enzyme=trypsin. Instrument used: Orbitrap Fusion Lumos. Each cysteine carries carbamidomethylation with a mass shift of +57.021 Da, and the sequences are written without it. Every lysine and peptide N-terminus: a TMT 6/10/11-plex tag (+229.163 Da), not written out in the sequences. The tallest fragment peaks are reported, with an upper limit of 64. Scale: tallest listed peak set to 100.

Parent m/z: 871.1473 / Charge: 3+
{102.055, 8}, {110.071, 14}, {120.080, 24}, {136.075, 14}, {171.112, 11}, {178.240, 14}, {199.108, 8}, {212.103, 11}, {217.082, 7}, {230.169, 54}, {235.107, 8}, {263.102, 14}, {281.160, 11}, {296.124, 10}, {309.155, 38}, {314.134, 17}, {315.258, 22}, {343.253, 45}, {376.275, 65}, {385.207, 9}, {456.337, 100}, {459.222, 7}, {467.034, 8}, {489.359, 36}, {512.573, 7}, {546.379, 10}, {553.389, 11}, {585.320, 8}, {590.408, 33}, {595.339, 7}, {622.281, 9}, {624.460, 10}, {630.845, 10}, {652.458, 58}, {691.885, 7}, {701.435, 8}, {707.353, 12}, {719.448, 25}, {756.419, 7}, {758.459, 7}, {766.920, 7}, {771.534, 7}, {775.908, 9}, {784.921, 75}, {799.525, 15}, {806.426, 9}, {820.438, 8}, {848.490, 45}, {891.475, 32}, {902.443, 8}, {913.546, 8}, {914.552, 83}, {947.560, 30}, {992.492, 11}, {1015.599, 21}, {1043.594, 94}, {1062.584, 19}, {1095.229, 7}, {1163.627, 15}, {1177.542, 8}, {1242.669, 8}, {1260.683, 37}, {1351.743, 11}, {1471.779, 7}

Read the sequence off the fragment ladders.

With m/z 871.1473 and charge 3+, the precursor has a neutral mass of 2610.420 Da.

For the y series, read from the C-terminus and start from water plus a proton (19.018):
y1 376.275: +357.257 = K(+229.16)
y2 489.359: +113.084 = L/I
y3 590.408: +101.049 = T
y4 719.448: +129.040 = E
y5 848.490: +129.042 = E
y6 947.560: +99.070 = V
y7 1062.584: +115.024 = D
y8 1163.627: +101.043 = T
y9 1260.683: +97.056 = P
y11 1471.779: +211.096 = possibly N + P (order not shown)
Last y -> MH+ (whole peptide): 1139.65 = a gap that this step does not resolve

The b series goes from the N-terminus, and its starting value is a proton (1.007):
b1 343.253: +342.246 = L/I with the terminal +229.16
b2 456.337: +113.084 = L/I
b3 553.389: +97.052 = P
b4 652.458: +99.069 = V
b5 799.525: +147.067 = F
b6 914.552: +115.027 = D
b7 1043.594: +129.042 = E
b 1351.743: +308.149 = a gap that this step does not resolve

b 1043.594 plus y 1471.779 differs from the neutral mass plus two protons by 97.06 = P

Reading, N- to C-terminus: LLPVFDEP[211.096]PTDVEETLK (unresolved stretches are given as masses). Any L could be I.

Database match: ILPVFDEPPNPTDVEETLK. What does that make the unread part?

- PN: calculated 211.096, observed 211.096
Whole peptide: calculated 2610.420 Da, measured 2610.420.

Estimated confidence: firm
Peaks accounted for: 102.055 (imm(E)) | 120.080 (imm(F)) | 171.112 (internal-PT-CO) | 199.108 (internal-PT) | 212.103 (internal-PN) | 217.082 (internal-TD) | 230.169 (tag ion) | 235.107 (internal-FD-CO) | 263.102 (internal-FD) | 296.124 (internal-PTD-H2O) | 309.155 (internal-PPN) | 314.134 (internal-PTD) | 315.258 (a1) | 343.253 (b1) | 376.275 (y1) | 456.337 (b2) | 459.222 (internal-PVFD) | 489.359 (y2) | 553.389 (b3) | 590.408 (y3) | 622.281 (internal-PPNPTD) | 624.460 (a4) | 630.845 (y9 2+) | 652.458 (b4) | 701.435 (y4-H2O) | 719.448 (y4) | 771.534 (a5) | 775.908 (y12-H2O 2+) | 784.921 (y12 2+) | 799.525 (b5) | 848.490 (y5) | 914.552 (b6) | 947.560 (y6) | 1015.599 (a7) | 1043.594 (b7) | 1062.584 (y7) | 1163.627 (y8) | 1242.669 (y9-H2O) | 1260.683 (y9) | 1351.743 (b10) | 1471.779 (y11)